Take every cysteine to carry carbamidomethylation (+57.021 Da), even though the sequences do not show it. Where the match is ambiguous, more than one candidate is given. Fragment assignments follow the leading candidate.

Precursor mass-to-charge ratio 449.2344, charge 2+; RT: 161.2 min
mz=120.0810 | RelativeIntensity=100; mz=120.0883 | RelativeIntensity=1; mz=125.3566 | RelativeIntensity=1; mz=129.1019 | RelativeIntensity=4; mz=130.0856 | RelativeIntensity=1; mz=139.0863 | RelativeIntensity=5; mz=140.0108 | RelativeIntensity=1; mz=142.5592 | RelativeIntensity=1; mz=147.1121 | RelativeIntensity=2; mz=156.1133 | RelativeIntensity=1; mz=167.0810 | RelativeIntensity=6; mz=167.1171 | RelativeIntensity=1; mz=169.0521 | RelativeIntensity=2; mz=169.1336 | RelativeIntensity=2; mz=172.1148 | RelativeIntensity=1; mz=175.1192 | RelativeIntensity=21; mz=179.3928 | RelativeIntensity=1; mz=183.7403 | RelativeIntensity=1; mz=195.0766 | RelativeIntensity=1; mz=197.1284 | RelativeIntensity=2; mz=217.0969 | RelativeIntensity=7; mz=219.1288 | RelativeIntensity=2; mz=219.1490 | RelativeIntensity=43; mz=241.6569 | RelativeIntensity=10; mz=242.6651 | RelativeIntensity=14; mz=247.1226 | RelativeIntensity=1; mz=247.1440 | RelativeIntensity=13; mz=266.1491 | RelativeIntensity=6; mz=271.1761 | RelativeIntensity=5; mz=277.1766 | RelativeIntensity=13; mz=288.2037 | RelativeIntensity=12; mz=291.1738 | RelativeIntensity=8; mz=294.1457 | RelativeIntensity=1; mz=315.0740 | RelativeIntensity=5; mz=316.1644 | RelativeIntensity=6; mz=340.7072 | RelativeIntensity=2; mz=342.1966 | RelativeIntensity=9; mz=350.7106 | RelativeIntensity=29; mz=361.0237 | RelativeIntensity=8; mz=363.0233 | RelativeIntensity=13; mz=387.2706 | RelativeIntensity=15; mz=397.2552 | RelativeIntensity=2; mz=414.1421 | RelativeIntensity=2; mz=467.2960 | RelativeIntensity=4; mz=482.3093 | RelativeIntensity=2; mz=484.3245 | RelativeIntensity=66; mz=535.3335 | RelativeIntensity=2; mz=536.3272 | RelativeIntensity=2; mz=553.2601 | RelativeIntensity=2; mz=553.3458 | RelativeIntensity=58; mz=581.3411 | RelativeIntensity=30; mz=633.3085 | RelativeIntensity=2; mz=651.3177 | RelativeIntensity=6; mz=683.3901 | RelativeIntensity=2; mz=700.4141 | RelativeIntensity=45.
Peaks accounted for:
y1+ +R	175.1192
y2+ +I	288.2037
y3+ +V	387.2706
y4+ +P	484.3245
y4++	242.6651
y5+ +S[Phospho]	651.3177
b2+ +VF	247.1440
b3+ +S[Phospho]	414.1421
y2-NH3+	271.1761
y4-NH3+	467.2960
y5-H3PO4+	553.3458
y5-H2O+	633.3085
y5-H3PO4++	277.1766
y6-H3PO4+	700.4141
y6-H3PO4++	350.7106
b3-H3PO4+	316.1644
a2+	219.1490
internal PV-CO	169.1336
internal PV	197.1284
internal FS[Phospho]	315.0740
imm F	120.0810
First choice: VFS[Phospho]PVIR, probability 0.99
Formula: C39H65N10O12P
Monoisotopic mass: 896.4521 Da
Precursor mass error: +2.4 ppm
Matched intensity: 77%
Cleavages seen: 5 of 6
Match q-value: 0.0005
Protein: Protein capicua homolog (CIC, Q96RK0)
Residues: 1403-1409
Taxon: Homo sapiens
Observed mass: 896.454 Da

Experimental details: The sample was prepared from Homo sapiens. Experimental condition: health: multiple myeloma; strain: MM.1S; extract: phosphopeptide enrichment (Fe3+-IMAC). The peptides result from digestion with trypsin. The measurements used Q Exactive Plus as the mass spectrometer and HCD for fragmentation.